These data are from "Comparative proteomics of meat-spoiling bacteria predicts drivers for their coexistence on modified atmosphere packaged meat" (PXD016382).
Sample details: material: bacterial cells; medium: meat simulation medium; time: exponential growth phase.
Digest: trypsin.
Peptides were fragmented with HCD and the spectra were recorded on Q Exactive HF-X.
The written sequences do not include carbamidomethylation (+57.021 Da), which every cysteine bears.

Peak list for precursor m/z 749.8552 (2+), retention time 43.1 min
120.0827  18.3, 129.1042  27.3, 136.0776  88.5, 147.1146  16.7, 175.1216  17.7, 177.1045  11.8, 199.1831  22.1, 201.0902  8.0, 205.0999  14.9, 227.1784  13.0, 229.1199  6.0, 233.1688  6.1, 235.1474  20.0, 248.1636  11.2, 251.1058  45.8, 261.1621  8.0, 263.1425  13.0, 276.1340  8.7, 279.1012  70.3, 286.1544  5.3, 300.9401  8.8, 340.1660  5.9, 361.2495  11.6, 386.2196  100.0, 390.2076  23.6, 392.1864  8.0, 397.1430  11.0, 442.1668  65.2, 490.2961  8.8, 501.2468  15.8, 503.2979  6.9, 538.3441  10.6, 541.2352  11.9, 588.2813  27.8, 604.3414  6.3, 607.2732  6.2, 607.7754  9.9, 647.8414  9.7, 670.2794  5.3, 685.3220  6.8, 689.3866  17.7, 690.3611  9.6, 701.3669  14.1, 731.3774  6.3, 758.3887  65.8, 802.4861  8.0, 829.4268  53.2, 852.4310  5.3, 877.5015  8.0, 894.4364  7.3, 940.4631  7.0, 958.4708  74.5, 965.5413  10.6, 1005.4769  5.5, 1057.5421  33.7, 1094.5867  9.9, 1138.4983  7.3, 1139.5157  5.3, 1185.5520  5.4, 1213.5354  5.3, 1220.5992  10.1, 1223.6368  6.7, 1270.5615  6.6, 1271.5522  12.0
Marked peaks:
y(1)+ +R	175.1216
y(3)+ +PN	386.2196
y(4)+ +D	501.2468
y(5)+ +S	588.2813
y(6)+ +L	701.3669
y(7)+ +G	758.3887
y(8)+ +A	829.4268
y(9)+ +E	958.4708
y(10)+ +V	1057.5421
y(11)+ +Y	1220.5992
b(2)+ +DY	279.1012
b(3)+ +Y	442.1668
b(4)+ +V	541.2352
b(5)+ +E	670.2794
y(9)-H2O+	940.4631
a(2)+	251.1058
int. EA	201.0902
int. VE	229.1199
int. YV-CO	235.1474
int. YV	263.1425
int. YVE	392.1864
imm. Y	136.0776
Candidates, best first:
- DYYVEAGLSDPNR [firm, 99%]
Modifications: none
Theoretical neutral mass: 1497.6736 Da
Share of listed intensity explained: 64%
Backbone bonds with an ion: 10 of 12
Order taken from the database: D1-Y2, P11-N12
Further peaks fit a co-eluting peptide: GFAEEYLGEKVEK, 2+, precursor 749.89. Ions: y(1)+ 147.1146, b(2)+ 205.0999, y(6)+ 689.3866, y(8)+ 965.5413, y(9)+ 1094.5867, y(10)+ 1223.6368